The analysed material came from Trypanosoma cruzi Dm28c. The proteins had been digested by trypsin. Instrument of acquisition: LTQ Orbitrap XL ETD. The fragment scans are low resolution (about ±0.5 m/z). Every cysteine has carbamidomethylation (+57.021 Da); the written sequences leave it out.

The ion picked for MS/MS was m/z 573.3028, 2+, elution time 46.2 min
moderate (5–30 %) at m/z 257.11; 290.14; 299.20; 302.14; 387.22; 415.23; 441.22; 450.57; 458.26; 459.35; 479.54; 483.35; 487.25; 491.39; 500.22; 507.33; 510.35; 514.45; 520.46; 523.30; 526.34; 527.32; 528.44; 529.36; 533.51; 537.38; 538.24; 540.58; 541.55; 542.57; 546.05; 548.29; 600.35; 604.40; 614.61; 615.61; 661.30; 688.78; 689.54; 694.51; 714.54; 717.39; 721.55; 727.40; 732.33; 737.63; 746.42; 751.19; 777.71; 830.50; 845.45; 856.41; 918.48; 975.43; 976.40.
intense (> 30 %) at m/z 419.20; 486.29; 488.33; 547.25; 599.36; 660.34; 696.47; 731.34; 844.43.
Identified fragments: y5 660.34; y6 731.34; y8++ 488.33; y4 547.25; b5 486.29; y7 844.43; b6 599.36; y3 419.20; y8 975.43; y5 iso1 661.30; b4 415.23; y6 iso1 732.33; b3 302.14; a4 387.22; a5 458.26; b7 727.40; y4 iso1 548.29; y8 iso1 976.40; b8 856.41; b6 iso1 600.35; y2 290.14; y7 iso1 845.45; b5 iso1 487.25
Best candidate: AVMLALQEDR (99%)
Formula: C48H84N14O16S; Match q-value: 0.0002; Protein: Uncharacterized protein (TCDM_07430, V5AUM8); Location: 38-47; Species: Trypanosoma cruzi; Neutral mass: 1144.591 Da; Order not fixed by the main ion series: A1-V2, D9-R10